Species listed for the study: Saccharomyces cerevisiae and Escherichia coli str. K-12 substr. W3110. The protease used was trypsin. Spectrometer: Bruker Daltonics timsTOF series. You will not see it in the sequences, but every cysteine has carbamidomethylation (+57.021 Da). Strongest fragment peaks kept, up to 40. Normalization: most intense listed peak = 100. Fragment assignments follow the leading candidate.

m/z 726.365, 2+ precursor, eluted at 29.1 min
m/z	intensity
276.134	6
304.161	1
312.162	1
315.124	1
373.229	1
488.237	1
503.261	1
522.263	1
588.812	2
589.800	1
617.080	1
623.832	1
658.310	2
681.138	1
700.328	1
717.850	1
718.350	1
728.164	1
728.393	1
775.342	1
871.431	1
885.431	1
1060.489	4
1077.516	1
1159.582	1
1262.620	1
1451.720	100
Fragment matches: 276.13: b2, 312.16: y3-NH3, 522.26: b4, 588.81: y11²⁺, 717.85: precursor-NH3²⁺, 718.35: precursor-NH3²⁺+i, 1060.49: y10-NH3, 1077.52: y10, 1159.58: y11-NH3, 1451.72: precursor
Shortlist:
- FQVFGADAMRGPR	90%
Chemical formula: C64H98N20O17S
Calculated monoisotopic mass: 1450.7140 Da
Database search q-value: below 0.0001
Source protein: 3-oxoacyl-[acyl-carrier-protein] synthase 1 (fabB, P0A953)
Organism: Escherichia coli
Residues the ladder does not order: F1-Q2, G5-R13